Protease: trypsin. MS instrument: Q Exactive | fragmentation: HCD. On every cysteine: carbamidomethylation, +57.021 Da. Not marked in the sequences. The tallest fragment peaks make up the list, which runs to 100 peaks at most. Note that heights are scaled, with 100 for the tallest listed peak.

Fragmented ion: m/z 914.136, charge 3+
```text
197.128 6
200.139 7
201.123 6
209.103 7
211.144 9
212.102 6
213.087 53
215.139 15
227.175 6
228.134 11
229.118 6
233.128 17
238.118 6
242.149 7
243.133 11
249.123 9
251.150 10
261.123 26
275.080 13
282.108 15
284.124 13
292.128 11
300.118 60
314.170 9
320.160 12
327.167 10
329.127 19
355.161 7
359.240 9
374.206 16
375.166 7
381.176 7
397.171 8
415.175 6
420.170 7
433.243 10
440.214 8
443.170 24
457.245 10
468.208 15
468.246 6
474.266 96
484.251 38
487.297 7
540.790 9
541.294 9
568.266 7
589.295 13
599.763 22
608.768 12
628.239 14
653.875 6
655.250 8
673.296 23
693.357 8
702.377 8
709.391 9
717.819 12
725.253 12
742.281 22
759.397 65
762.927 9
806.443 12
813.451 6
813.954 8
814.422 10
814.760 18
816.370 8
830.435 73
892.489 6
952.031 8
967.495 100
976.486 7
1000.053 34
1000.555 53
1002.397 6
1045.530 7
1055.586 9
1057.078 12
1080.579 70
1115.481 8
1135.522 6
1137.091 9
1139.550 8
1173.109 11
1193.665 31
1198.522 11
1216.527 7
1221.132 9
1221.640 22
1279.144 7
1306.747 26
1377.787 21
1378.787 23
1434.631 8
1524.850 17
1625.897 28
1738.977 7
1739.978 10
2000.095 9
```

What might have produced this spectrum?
{"SPDPACNPYITFALILHAGLDGIER": 0.85, "PSDPACNPYITFALILHAGLDGIER": 0.05}
These differ by one swap of neighbours.

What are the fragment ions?
y4 474.266
y5 589.295
y6 702.377
y7 759.397
y8 830.435
y9 967.495
y9^2 484.251
y10 1080.579
y10^2 540.790
y11 1193.665
y12 1306.747
y12^2 653.875
y13 1377.787
y14 1524.850
y14^2 762.927
y15 1625.897
y15^2 813.451
y16 1738.977
y18^2 1000.053
y19^2 1057.078
y20^2 1137.091
y22^2 1221.132
y22^3 814.422
b3 300.118
b4 397.171
b5 468.208
b6 628.239
b7 742.281
b9 1002.397
b10 1115.481
b11 1216.527
b13 1434.631
y4-NH3 457.245
b3-H2O 282.108
b7-NH3 725.253
b11-H2O 1198.522
a5 440.214
int. IT-H2O 197.128
int. LD-CO 201.123
int. HA 209.103
int. NP 212.102
int. PD 213.087
int. IT 215.139
int. LI 227.175
int. LD 229.118
int. PY-CO 233.128
int. AGL 242.149
int. IE 243.133
int. TF 249.123
int. LH 251.150
int. PY 261.123
int. CN 275.080
int. DPA 284.124
int. TFA 320.160
int. PAC 329.127
int. PYI 374.206
int. NPY 375.166
int. PDPA 381.176
int. ITFA 433.243
int. PACN 443.170
int. PDPACN 655.250
int. PYITFA 693.357
y10^2 M+1 541.294
y15^2 M+1 813.954
y22^3 M+1 814.760
y18^2 M+1 1000.555
y22^2 M+1 1221.640
y13 M+1 1378.787
y16 M+1 1739.978